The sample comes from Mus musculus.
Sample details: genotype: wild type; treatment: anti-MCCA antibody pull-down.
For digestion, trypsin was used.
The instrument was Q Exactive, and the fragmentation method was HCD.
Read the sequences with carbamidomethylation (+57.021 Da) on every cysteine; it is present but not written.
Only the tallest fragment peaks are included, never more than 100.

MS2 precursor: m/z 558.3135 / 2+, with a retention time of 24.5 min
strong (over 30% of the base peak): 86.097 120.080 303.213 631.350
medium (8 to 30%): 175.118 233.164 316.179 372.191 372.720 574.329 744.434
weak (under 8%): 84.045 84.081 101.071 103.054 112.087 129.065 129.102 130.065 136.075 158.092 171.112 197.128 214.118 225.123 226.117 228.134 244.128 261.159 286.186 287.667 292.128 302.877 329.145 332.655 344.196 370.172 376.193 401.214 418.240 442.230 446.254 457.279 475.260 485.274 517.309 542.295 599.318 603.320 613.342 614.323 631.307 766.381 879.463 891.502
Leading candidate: (pyro)-QIFLGGVDKR [0.99]
Modifications: cyclisation to pyroglutamate on the N-terminus
Elemental formula: C51H82N14O14
Precursor error: -0.9 ppm
Share of listed intensity explained: 93%
Bond coverage: 8 of 9
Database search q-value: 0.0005
Protein's organism: Mus musculus
Observed mass: 1114.612 Da
Residues the ladder does not order: Q1-I2
Ions assigned:
- 84.045: a1
- 84.081: imm. K-NH3
- 86.097: imm. L/I
- 101.071: imm. Q
- 112.087: imm. R-NH3
- 120.080: imm. F
- 158.092: y1-NH3
- 171.112: int(LG)
- 175.118: y1
- 197.128: a2
- 214.118: int(GGV)
- 225.123: b2
- 228.134: int(LGG)
- 233.164: int(IF-CO)
- 244.128: int(DK)
- 261.159: int(IF)
- 286.186: y2-NH3
- 287.667: y5^2
- 303.213: y2
- 316.179: y6^2
- 329.145: int(GGVD)
- 344.196: a3
- 372.191: b3
- 372.720: y7^2
- 401.214: y3-NH3
- 418.240: y3
- 446.254: y8^2
- 457.279: a4
- 485.274: b4
- 517.309: y4
- 542.295: b5
- 574.329: y5
- 599.318: b6
- 613.342: y6-H2O
- 614.323: y6-NH3
- 631.350: y6
- 744.434: y7
- 891.502: y8